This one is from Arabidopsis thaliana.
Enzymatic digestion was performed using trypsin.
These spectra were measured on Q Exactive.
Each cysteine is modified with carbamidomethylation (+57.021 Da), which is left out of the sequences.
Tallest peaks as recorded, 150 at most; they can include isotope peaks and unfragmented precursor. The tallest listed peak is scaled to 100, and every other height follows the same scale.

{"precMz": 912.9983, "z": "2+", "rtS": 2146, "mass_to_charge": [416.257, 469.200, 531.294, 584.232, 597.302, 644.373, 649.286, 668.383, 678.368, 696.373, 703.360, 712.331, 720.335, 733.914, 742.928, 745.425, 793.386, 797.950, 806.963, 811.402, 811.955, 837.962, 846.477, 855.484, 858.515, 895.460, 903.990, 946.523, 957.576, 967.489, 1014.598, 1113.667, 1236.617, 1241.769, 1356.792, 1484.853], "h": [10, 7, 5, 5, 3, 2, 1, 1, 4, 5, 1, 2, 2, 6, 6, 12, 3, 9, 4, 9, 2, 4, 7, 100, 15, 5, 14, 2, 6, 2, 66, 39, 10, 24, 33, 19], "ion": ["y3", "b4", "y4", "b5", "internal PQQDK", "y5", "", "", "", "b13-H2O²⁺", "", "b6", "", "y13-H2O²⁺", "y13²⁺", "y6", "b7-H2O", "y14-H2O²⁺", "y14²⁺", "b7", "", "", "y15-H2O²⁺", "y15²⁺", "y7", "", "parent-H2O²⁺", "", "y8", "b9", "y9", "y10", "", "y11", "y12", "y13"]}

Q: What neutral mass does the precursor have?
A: Neutral mass: 1823.982 Da; formula: (m/z − 1.00728) × 2.

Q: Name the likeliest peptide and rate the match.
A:
#1 DPQQDKVGVITIDQLR (99%)

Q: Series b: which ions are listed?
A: b4, b5, b6, b7 and b9.